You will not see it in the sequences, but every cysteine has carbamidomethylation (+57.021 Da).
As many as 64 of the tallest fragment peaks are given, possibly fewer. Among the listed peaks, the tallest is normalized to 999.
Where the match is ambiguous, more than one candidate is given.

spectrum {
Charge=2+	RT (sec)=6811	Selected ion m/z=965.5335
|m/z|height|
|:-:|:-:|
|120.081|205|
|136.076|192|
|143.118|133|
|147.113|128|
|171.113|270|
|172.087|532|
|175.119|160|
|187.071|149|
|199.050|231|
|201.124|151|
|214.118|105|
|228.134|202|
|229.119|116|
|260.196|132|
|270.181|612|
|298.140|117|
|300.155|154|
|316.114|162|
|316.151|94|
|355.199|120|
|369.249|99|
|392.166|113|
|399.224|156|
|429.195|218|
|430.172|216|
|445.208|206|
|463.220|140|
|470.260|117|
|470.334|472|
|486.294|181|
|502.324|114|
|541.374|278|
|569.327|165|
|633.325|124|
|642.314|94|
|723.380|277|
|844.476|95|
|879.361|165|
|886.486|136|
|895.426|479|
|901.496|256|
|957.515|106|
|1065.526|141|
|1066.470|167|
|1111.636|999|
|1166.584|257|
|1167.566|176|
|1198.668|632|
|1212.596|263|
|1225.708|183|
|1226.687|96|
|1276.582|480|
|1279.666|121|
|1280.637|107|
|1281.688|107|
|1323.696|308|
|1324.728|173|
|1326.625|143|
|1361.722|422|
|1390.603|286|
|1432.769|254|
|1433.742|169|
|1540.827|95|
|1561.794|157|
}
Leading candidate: GIVVEAYSPLGSTDAPLLK
Assignment confidence: 0.99
Mods: none | Error: +3.4 ppm | Explained intensity: 42% | Bond coverage: 13 of 18 | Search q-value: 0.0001
Fragment matches:
y1	147.113
y2	260.196
y4	470.334
y5	541.374
y8	844.476
y9	901.496
y11	1111.636
y12	1198.668
y13	1361.722
y14	1432.769
y15	1561.794
b2	171.113
b3	270.181
b4	369.249
b6	569.327
a2	143.118
internal-VEA	300.155
internal-SPLG	355.199
internal-VVEA	399.224
internal-VEAY	463.220
imm. Y	136.076

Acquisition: Peptides were generated by digestion with trypsin. MS/MS fragmentation: HCD.